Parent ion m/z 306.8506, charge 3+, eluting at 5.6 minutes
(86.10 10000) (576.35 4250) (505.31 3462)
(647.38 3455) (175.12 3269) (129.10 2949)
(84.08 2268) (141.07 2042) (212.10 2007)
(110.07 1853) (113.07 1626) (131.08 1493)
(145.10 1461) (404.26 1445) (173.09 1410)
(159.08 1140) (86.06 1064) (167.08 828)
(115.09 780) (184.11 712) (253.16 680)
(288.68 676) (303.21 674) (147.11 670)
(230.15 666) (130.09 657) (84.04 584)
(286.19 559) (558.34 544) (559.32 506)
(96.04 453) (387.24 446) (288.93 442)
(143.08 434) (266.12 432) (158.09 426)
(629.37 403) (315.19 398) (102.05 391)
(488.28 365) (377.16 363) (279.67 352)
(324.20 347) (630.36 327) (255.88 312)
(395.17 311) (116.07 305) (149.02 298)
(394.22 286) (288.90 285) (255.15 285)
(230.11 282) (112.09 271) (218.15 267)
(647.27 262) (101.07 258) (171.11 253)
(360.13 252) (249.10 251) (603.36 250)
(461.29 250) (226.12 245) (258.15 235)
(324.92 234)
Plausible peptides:
1. ASLAATTKR (more likely than not)
2. IGTAATTKR (less likely)
The evidence is split between these peptides.
Peak annotations, assuming the first: 84.08: imm(K-NH3) | 86.10: imm(L/I) | 112.09: imm(R-NH3) | 115.09: int(AA-CO) | 131.08: a2 | 141.07: b2-H2O | 143.08: int(AA) | 145.10: int(AT-CO) | 158.09: y1-NH3 | 159.08: b2 | 173.09: int(AT) | 175.12: y1 | 230.15: int(TK) | 253.16: y4(2+) | 279.67: y5-H2O(2+) | 286.19: y2-NH3 | 288.68: y5(2+) | 303.21: y2 | 315.19: y6-H2O(2+) | 324.20: y6(2+) | 387.24: y3-NH3 | 404.26: y3 | 488.28: y4-NH3 | 505.31: y4 | 558.34: y5-H2O | 559.32: y5-NH3 | 576.35: y5 | 629.37: y6-H2O | 630.36: y6-NH3 | 647.38: y6

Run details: In terms of species, the sample is from Toxoplasma gondii ME49. Sample conditions: strain: ME49; extract: in-gel tryptic digest. Proteolytic enzyme: trypsin. The spectra were recorded on Orbitrap Eclipse.